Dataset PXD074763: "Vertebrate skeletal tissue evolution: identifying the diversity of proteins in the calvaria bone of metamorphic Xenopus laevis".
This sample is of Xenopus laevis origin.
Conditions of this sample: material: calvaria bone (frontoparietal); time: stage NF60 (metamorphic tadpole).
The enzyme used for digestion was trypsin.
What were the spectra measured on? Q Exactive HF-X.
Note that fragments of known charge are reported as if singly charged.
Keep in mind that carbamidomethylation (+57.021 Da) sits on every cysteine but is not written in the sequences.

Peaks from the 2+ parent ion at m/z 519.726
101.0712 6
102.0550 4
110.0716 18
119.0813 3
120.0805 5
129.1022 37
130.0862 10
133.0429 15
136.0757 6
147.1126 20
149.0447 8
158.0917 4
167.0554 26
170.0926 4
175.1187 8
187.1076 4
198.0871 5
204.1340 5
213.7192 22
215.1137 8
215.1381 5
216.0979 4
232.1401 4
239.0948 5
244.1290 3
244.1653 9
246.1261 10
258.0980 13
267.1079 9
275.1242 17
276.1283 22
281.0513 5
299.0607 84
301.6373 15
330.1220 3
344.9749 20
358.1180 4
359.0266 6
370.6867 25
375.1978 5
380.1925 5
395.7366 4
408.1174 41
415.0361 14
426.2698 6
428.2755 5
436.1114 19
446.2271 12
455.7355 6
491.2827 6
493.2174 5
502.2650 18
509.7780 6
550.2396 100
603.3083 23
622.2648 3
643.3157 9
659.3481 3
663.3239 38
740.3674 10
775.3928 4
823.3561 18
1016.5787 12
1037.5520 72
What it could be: {"GGTCIGTCGR": "high, 99%"}
Theoretical neutral mass: 1037.4382 Da
Explained intensity: 24%
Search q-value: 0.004
Precursor neutral mass: 1037.437 Da
Order taken from the database: G1-T3, T7-C8
Annotated peaks: {"133.0429": "C(cam) immonium", "158.0917": "y1-NH3+", "175.1187": "y1+", "198.0871": "b3-H2O+", "215.1137": "y2-NH3+", "216.0979": "b3+", "232.1401": "y2+", "267.1079": "y5-NH3++", "358.1180": "b4-H2O+", "493.2174": "y4+", "550.2396": "y5+", "663.3239": "y6+", "823.3561": "y7+"}